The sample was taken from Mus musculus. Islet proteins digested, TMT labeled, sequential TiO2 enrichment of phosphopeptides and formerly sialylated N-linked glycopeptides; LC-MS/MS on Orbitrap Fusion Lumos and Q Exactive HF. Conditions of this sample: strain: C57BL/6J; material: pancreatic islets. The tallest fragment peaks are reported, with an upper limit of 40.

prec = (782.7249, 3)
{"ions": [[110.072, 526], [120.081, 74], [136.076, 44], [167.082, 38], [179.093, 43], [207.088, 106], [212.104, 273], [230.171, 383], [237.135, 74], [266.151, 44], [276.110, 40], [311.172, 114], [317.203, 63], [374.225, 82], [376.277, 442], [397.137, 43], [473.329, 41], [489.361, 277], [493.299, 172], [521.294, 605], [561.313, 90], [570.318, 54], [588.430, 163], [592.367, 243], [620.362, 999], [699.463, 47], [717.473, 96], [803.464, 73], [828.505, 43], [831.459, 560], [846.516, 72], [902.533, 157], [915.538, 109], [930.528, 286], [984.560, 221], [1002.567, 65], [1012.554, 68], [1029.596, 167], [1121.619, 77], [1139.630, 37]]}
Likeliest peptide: [TMT6plex]-SGFVPNVVHS[Phospho]S[Phospho]EEVIK[TMT6plex]
Confidence: 0.99
Formula: C93[13C]8H164N22[15N]2O35P2
Theoretical neutral mass: 2345.1475 Da
Precursor mass error: +2.3 ppm
Cleavages seen: 12 of 15
Source protein: Ras-related protein Rab-39B (Rab39b, Q8BHC1)
Protein's organism: Mus musculus
Observed mass: 2345.153 Da
Residues whose order the peaks leave open: P5-N6, H9-S11
Explained peaks:
| m/z | ion |
|---|---|
| 376.277 | y1 |
| 489.361 | y2 |
| 588.430 | y3 |
| 717.473 | y4 |
| 846.516 | y5 |
| 317.203 | b1 |
| 374.225 | b2 |
| 521.294 | b3 |
| 620.362 | b4 |
| 831.459 | b6 |
| 930.528 | b7 |
| 1029.596 | b8 |
| 699.463 | y4-H2O |
| 828.505 | y5-H2O |
| 915.538 | y6-H3PO4 |
| 493.299 | a3 |
| 592.367 | a4 |
| 803.464 | a6 |
| 902.533 | a7 |
| 212.104 | int. PN |
| 237.135 | int. VH |
| 311.172 | int. VPN |
| 110.072 | imm(H) |
| 120.081 | imm(F) |
| 230.171 | whole tag |